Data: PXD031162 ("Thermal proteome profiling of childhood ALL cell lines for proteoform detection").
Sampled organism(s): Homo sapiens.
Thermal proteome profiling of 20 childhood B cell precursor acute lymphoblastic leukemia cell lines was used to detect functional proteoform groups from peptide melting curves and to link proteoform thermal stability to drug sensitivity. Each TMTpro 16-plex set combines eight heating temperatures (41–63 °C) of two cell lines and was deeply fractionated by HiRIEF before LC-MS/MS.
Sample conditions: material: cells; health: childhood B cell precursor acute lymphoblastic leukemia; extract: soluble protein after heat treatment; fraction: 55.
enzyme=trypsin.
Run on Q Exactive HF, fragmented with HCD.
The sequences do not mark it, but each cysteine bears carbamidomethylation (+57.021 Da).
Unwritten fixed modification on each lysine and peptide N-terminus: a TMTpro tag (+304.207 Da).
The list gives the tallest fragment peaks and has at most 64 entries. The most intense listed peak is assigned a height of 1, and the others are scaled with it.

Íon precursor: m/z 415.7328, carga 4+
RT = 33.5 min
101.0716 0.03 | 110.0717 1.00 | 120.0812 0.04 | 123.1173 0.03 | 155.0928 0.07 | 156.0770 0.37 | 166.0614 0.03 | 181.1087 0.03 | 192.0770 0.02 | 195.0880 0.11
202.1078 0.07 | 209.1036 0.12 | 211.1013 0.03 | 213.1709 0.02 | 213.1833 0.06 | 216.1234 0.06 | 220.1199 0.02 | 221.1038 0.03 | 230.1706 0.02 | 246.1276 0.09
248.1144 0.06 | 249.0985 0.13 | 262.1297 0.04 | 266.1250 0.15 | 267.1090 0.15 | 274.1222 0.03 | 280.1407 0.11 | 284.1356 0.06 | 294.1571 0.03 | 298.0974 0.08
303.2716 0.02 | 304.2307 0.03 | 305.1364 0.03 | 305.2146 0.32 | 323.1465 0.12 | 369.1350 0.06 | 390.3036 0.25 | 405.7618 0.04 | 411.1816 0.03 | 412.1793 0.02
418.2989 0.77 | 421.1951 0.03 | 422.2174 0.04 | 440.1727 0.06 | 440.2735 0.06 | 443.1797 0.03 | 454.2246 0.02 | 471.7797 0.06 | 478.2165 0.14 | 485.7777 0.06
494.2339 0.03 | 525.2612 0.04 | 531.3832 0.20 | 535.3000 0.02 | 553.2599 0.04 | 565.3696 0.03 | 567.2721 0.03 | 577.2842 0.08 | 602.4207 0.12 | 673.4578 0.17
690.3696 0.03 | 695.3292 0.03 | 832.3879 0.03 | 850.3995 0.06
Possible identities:
  LLAAHCIVGHQH [0.99]
Formula: C67[13C]7H119N21[15N]2O18S
Theoretical neutral mass: 1658.9000 Da
Precursor error: +1.3 ppm
Matched intensity: 80%
Backbone bonds with an ion: 11 of 11
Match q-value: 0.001
Protein match: Nuclear receptor-binding protein (NRBP1, Q9UHY1)
Protein positions: 335-346
Species: Homo sapiens
Observed mass: 1658.902 Da
Order not fixed by the main ion series: none
Explained peaks:
- Q immonium, 101.0716
- H immonium, 110.0717
- y1, 156.0770
- int. AH-28, 181.1087
- int. GH, 195.0880
- int. AH, 209.1036
- y3^2, 211.1013
- int. CI-28, 246.1276
- y2-18, 266.1250
- y2-17, 267.1090
- int. CI, 274.1222
- int. AAH, 280.1407
- y2, 284.1356
- int. VGH, 294.1571
- int. HC, 298.0974
- whole tag, 305.2146
- int. GHQ, 323.1465
- int. AHC, 369.1350
- a1, 390.3036
- b5^2, 405.7618
- int. HCI, 411.1816
- b1, 418.2989
- y3, 421.1951
- int. VGHQ, 422.2174
- int. AAHC, 440.1727
- y4, 478.2165
- b6^2, 485.7777
- y8^2, 494.2339
- b2, 531.3832
- y5, 577.2842
- b3, 602.4207
- b4, 673.4578
- y6, 690.3696
- y7, 850.3995